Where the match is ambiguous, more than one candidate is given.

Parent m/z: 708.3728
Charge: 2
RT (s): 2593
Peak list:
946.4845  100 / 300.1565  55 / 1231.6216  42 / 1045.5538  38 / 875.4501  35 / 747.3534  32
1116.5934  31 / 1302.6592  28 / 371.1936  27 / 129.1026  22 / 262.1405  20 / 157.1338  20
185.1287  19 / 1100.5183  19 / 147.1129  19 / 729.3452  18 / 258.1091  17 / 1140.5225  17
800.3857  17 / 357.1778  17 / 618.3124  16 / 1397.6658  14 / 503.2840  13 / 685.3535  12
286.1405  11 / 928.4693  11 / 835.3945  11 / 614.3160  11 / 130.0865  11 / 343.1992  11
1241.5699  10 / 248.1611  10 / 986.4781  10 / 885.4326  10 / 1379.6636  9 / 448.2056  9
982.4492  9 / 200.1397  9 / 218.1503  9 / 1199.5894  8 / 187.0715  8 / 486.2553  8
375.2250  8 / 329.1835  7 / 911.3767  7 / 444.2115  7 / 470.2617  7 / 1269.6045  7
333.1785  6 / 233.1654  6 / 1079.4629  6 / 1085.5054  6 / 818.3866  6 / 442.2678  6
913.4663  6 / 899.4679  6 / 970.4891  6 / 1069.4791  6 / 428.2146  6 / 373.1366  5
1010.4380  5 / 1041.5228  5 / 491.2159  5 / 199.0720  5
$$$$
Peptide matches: unassigned
Neutral mass: 1414.731 Da

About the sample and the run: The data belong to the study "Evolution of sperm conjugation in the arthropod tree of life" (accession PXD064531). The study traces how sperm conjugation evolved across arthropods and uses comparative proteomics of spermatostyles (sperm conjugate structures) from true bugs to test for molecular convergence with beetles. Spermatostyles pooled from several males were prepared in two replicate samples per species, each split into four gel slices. Recorded for this sample: organism: Cuerna striata; material: spermatostyles (pooled from several males); extract: SDS-PAGE gel slice, in-gel tryptic digest; fraction: gel slice 2. Protease used: trypsin. The mass spectrometer used for acquisition was Orbitrap Fusion Lumos.